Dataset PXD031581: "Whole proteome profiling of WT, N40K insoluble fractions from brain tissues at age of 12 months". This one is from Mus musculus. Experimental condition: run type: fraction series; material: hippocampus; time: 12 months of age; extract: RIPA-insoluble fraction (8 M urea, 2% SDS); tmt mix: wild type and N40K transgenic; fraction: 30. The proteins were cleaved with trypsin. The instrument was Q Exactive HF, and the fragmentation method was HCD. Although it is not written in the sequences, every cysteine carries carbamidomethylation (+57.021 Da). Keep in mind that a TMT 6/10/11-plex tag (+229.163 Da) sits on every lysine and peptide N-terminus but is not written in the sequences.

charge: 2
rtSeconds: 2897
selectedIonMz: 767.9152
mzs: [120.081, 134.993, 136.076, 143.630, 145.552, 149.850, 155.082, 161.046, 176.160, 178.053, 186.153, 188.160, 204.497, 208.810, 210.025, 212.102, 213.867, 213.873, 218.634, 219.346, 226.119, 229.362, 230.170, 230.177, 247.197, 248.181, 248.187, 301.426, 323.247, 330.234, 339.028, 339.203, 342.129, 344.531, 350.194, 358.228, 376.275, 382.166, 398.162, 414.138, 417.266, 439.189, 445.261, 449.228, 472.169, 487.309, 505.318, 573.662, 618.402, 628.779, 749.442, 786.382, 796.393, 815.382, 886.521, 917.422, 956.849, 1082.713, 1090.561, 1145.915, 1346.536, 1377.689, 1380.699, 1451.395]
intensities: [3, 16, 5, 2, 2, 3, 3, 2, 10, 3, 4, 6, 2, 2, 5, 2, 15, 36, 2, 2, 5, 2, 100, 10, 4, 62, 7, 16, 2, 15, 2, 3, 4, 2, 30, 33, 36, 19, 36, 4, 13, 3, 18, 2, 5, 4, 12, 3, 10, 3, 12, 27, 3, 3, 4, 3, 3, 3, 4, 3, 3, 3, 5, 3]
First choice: QSPEDMLEK, 0.99
Elemental formula: C60[13C]8H113N13[15N]2O22S
Share of listed intensity explained: 44%
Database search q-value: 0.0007
From protein: Beta-1,3-galactosyltransferase 6 (B3galt6, Q91Z92)
Protein positions: 277-285
Taxon: Mus musculus
What each peak is: intact tag = 230.170, a1 = 330.234, PED internal = 342.129, b1 = 358.228, y1 = 376.275, a2 = 417.266, b2 = 445.261, y2-H2O = 487.309, y2 = 505.318, y3 = 618.402, y4 = 749.442, b5 = 786.382, b6 = 917.422, y7 = 1090.561